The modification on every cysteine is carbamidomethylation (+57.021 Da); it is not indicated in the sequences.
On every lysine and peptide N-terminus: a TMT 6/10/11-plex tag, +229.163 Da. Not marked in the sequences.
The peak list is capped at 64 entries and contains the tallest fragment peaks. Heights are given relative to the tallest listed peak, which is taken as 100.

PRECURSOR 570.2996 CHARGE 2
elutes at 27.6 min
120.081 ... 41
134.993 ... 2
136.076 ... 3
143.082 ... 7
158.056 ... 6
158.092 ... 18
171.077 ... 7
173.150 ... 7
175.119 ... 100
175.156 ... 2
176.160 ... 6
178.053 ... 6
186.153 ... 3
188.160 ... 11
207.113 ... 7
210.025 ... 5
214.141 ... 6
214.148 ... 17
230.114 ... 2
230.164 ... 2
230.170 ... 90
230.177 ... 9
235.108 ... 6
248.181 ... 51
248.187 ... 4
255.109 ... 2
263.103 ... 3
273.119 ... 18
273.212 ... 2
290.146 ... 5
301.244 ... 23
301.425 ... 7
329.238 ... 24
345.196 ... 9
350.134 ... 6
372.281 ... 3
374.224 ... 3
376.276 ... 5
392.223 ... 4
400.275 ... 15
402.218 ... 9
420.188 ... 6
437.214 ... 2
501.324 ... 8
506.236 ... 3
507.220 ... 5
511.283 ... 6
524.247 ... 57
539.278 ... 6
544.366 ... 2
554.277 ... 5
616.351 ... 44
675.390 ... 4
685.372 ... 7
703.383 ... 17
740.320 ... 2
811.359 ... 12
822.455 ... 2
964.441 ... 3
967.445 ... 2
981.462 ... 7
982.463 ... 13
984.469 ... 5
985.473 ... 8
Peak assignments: 175.12 = y1; 230.17 = cleaved tag; 524.25 = y4; 616.35 = b4; 120.08 = F immonium; 329.24 = b1; 301.24 = a1; 158.09 = y1-17; 273.12 = y2-17; 703.38 = b5; 400.28 = b2; 811.36 = y7; 501.32 = b3; 207.11 = int SF-28; 685.37 = b5-18; 235.11 = int SF; 350.13 = int DSF; 420.19 = y3-17; 290.15 = y2; 507.22 = y4-17; 675.39 = a5; 372.28 = a2; 506.24 = y4-18; 263.10 = int FD; 437.21 = y3; 740.32 = y6
Peptide call: VATDSFDR - almost certain
Monoisotopic mass: 1138.5821 Da
Precursor mass error: +2.2 ppm
Matched intensity: 67%
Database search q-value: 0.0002
Stretches of unproven order: none

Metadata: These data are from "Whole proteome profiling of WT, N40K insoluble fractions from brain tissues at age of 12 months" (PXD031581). The biological material was derived from Mus musculus. The sample: run type: fraction series; material: hippocampus; time: 12 months of age; extract: RIPA-insoluble fraction (8 M urea, 2% SDS); tmt mix: wild type and N40K transgenic; fraction: 30. The digestion used trypsin. Instrument: Q Exactive HF (fragmentation by HCD).